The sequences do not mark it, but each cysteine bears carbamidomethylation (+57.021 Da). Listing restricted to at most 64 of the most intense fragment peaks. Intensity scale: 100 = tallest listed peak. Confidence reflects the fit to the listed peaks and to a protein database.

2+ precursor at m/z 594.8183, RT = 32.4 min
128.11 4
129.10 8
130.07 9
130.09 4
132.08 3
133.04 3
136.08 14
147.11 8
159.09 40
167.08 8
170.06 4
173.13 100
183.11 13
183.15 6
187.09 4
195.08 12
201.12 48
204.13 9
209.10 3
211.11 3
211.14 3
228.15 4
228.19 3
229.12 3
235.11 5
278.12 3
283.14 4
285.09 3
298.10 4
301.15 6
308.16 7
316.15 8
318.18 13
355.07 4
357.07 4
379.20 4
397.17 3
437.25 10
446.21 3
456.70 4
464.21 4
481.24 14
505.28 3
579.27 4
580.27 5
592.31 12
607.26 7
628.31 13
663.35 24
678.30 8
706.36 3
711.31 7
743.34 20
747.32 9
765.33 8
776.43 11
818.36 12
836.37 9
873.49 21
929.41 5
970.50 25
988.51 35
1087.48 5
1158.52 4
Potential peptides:
1. TVS[Formyl]PLASNMLK (90%)
Chemical formula: C51H89N13O17S
Calculated mass: 1187.6220 Da
Precursor error: +0.0 ppm
Cleavages seen: 7 of 10
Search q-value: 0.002
Stretches of unproven order: T1-V2, N8-L10
Fragment assignments: 173.13: a2 | 201.12: b2 | 988.51: y9 | 970.50: y9-H2O | 663.35: y6 | 873.49: y8 | 183.11: b2-H2O | 592.31: y5 | 776.43: y7 | 437.25: y8++ | 316.15: b3 | 129.10: y1-H2O | 147.11: y1 | 183.15: PL-CO internal | 130.09: y1-NH3 | 505.28: y4 | 211.14: PL internal | 446.21: SNML internal

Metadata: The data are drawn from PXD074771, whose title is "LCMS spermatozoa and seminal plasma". Biological source: Equus caballus. Conditions of this sample: material: spermatozoa (semen pellet). The proteins underwent trypsin digestion. The fragmentation method was HCD, and the measurements were made on Q Exactive HF.